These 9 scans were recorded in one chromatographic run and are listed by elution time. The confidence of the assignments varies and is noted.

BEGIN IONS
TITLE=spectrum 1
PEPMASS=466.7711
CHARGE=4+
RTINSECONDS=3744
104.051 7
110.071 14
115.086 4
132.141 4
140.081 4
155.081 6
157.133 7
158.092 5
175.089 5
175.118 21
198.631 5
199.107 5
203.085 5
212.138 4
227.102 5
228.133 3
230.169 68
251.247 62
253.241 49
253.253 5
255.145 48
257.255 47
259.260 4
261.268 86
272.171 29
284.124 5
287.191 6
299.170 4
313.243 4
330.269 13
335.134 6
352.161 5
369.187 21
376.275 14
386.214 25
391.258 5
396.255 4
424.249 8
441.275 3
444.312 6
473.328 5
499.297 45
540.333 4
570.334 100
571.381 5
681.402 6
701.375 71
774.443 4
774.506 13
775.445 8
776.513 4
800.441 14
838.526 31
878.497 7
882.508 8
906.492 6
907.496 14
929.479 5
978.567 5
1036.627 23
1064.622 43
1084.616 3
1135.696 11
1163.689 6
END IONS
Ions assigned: none
Best hit: no peptide assigned

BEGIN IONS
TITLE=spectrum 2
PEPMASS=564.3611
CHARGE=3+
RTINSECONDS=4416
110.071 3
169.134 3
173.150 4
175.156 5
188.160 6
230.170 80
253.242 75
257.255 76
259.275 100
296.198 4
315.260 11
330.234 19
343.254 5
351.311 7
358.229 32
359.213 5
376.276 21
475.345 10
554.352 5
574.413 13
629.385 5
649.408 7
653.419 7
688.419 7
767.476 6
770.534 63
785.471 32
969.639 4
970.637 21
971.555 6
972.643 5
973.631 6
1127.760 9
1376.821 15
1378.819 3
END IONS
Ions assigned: none
Best hit: unknown

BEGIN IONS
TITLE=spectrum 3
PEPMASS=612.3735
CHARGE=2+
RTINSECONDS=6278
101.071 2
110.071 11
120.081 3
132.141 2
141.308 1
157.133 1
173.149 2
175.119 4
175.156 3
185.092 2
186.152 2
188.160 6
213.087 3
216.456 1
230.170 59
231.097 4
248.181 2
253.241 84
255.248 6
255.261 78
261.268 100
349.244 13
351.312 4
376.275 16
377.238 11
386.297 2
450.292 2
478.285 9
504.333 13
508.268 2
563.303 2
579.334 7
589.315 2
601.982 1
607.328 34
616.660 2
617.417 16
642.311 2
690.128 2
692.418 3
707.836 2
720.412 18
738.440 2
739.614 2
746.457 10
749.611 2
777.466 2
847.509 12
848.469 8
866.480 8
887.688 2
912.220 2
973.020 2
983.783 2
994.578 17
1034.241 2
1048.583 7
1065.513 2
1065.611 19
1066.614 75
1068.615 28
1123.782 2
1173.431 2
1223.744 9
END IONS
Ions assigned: none
Best hit: none found

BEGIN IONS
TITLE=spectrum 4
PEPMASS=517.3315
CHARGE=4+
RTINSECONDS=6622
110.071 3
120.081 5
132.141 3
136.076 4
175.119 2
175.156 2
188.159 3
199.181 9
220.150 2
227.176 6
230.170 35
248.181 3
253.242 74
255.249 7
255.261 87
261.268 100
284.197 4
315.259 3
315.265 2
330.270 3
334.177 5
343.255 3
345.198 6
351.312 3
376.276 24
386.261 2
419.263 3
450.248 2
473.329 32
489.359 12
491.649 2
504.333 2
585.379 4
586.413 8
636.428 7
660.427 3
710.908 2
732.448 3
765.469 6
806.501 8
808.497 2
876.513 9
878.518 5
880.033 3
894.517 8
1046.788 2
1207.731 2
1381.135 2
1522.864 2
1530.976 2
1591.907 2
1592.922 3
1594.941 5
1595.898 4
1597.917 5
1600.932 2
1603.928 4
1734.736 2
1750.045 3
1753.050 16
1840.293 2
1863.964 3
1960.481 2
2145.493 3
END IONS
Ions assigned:
- 376.276: y1 +K[TMT6plex]
- 489.359: y2 +L
- 636.428: y3 +F
- 765.469: y4 +E
- 894.517: y5 +E
- 345.198: b1 +[TMT6plex]-D
- 120.081: imm(F)
- 230.170: tag ion
Best hit: [TMT6plex]-DK[TMT6plex]LK[TMT6plex]EEFLK[TMT6plex] (confidence 90%)
Mods: a TMT 6/10/11-plex tag on the N-terminus, a TMT 6/10/11-plex tag on K2, a TMT 6/10/11-plex tag on K4 and a TMT 6/10/11-plex tag on K9
Monoisotopic mass: 2065.2959 Da
Share of listed intensity explained: 18%
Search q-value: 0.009

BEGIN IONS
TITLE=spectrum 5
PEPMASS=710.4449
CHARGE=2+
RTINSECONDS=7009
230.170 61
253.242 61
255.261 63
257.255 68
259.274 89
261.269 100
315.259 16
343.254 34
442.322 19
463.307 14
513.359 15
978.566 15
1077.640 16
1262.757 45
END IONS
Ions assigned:
- 463.307: y2 +SK[TMT6plex]
- 978.566: y7
- 1077.640: y8 +V
- 343.254: b1 +[TMT6plex]-L
- 442.322: b2 +V
- 513.359: b3 +A
- 315.259: a1
- 230.170: tag ion
Best hit: [TMT6plex]-LVATTLESK[TMT6plex] (confidence 85%); or something else (confidence 15%)
Mods: a TMT 6/10/11-plex tag on the N-terminus and a TMT 6/10/11-plex tag on K9
Monoisotopic mass: 1418.8750 Da
Share of listed intensity explained: 31%
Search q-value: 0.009

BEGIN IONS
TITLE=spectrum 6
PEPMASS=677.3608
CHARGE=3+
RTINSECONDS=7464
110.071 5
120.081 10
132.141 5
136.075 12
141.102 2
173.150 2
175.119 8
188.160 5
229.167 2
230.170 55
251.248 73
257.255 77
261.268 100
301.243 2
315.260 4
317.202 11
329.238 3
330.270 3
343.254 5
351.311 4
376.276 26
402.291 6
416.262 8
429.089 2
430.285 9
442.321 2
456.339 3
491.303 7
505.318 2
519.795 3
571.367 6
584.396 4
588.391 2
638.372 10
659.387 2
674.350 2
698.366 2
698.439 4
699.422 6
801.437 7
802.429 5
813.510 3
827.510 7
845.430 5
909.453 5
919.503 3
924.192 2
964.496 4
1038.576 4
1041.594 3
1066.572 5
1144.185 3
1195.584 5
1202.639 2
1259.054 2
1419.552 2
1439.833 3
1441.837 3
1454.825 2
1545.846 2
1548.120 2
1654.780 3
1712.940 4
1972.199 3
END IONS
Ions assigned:
- 376.276: y1 +K[TMT6plex]
- 491.303: y2 +D
- 638.372: y3 +F
- 801.437: y4 +Y
- 964.496: y5 +Y
- 919.503: b4
- 1066.572: b5 +F
- 1654.780: b9
- 1038.576: a5
- 120.081: imm(F)
- 136.075: imm(Y)
- 230.170: tag ion
Best hit: [TMT6plex]-K[TMT6plex]DGC[Carbamidomethyl]FYYFDK[TMT6plex] (confidence 90%)
Mods: a TMT 6/10/11-plex tag on the N-terminus, a TMT 6/10/11-plex tag on K1, carbamidomethylation on C4 and a TMT 6/10/11-plex tag on K10
Monoisotopic mass: 2029.0588 Da
Share of listed intensity explained: 25%
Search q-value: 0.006

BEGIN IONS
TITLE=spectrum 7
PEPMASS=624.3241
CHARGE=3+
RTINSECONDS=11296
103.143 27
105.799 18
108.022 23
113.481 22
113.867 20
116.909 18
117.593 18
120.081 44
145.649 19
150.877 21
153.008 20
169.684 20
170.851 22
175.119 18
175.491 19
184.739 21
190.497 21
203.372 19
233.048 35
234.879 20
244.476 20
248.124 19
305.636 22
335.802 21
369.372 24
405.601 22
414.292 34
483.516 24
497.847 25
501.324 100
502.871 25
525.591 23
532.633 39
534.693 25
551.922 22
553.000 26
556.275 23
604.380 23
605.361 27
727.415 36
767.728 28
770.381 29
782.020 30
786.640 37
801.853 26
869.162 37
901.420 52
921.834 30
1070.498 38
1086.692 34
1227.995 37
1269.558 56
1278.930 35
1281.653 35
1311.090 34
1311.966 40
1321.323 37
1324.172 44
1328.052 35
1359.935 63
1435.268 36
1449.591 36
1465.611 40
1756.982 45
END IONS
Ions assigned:
- 175.119: y1 +R
- 770.381: y6
- 901.420: y7 +M
- 414.292: b2 +[TMT6plex]-AL
- 501.324: b3 +S
- 727.415: b5 +PE
- 120.081: imm(F)
Best hit: [TMT6plex]-ALSPETAAMFFSVDR (confidence 70%); or something else (confidence 30%)

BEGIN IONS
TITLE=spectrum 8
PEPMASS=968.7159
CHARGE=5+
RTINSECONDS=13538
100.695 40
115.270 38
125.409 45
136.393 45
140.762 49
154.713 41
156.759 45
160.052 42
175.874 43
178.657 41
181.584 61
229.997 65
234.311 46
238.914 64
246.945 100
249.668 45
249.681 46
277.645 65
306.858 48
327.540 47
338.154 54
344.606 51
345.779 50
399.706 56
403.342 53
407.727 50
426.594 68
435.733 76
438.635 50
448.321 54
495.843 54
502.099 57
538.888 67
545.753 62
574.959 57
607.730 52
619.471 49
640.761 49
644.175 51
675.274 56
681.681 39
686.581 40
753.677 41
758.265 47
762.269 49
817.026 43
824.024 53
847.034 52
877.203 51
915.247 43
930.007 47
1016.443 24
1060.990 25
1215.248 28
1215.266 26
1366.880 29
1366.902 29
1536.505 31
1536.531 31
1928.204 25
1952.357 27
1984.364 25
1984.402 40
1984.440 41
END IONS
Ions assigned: none
Best hit: none found

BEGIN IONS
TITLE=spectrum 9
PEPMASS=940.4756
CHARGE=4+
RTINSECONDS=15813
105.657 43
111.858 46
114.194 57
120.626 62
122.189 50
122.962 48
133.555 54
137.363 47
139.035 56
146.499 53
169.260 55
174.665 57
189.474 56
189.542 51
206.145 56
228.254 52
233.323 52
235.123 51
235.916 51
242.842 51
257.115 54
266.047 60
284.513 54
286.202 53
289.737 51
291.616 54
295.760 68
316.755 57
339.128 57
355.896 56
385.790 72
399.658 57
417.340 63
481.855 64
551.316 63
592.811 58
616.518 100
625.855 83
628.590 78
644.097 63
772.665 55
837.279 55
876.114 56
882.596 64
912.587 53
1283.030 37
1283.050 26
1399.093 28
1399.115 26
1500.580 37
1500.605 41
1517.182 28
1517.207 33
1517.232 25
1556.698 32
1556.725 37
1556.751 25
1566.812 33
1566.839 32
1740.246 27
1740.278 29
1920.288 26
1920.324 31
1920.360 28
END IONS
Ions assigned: none
Best hit: none found

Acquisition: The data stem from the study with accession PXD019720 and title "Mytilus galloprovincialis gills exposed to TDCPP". Derived from Mytilus galloprovincialis. Mediterranean mussels were exposed for 7 and 28 days to seawater (control), an acetone solvent control, or 10 µg/L of the flame retardant TDCPP, and their gill proteomes were compared. Gill protein pools from the six treatments were labelled with TMT 6-plex, with one pool per treatment in each of three multiplexed experiments. Each experiment was split into eight high-pH reversed-phase fractions. The sample: run type: fraction series; material: gills; mixed conditions: control, solvent control (acetone) and TDCPP 10 µg/L at 7 and 28 days; extract: high pH reversed-phase peptide fraction; fraction: fraction 6. Proteins were proteolysed with trypsin. These spectra were measured on LTQ Orbitrap Elite.